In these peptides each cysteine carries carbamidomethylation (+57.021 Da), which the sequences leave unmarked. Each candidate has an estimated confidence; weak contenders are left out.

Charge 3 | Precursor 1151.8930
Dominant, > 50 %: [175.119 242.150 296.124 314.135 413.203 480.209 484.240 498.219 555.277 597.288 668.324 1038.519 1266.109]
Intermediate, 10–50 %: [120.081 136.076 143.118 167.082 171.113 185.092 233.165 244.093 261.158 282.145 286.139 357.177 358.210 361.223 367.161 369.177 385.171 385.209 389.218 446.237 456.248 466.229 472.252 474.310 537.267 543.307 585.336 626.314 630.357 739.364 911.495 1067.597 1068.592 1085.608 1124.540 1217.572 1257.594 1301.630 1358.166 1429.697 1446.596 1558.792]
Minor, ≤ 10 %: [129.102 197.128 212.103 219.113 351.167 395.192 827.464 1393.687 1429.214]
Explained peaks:
  175.12 y1
  389.22 y3
  446.24 y4
  630.36 y6
  1085.61 y10
  543.31 y10++
  1038.52 y21++
  1124.54 y23++
  1217.57 y25++
  1266.11 y26++
  1301.63 y27++
  1358.17 y28++
  1393.69 y29++
  185.09 b2
  282.15 b3
  369.18 b4
  498.22 b5
  597.29 b6
  668.32 b7
  739.36 b8
  1067.60 y10-H2O
  1257.59 y26-NH3++
  167.08 b2-H2O
  351.17 b4-H2O
  480.21 b5-H2O
  143.12 int VA-CO
  171.11 int VA
  242.15 int VAA
  244.09 int GEG
  286.14 int LDG
  296.12 int PSE-H2O
  314.14 int PSE
  385.17 int APSE
  385.21 int LGVD
  413.20 int PSEV
  484.24 int PSEVA
  555.28 int PSEVAA
  120.08 F immonium
  1068.59 y10-H2O 13C
Leading candidate: (+42.01)-AAPSEVAAIAPGEGDGGGGGFGSWLDGRLEALGVDR
Reliability: good
Modifications: acetylation on the N-terminus | Monoisotopic mass: 3452.6597 Da | Explained intensity: 80% | Source protein: Coiled-coil domain-containing protein 43 (CCDC43, Q96MW1) | Precursor neutral mass: 3452.657 Da | Order not fixed by the main ion series: A1-A2, G12-E13, G14-D15, G16-D26, G27-E30, A31-L32, V34-D35

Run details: Sample organism: Homo sapiens. Experimental condition: strain: ZR-75-1; material: cultured breast cancer cells; health: breast carcinoma cell line; method: label-free LC-MS/MS, Q Exactive. Digested with trypsin. Fragmented by HCD.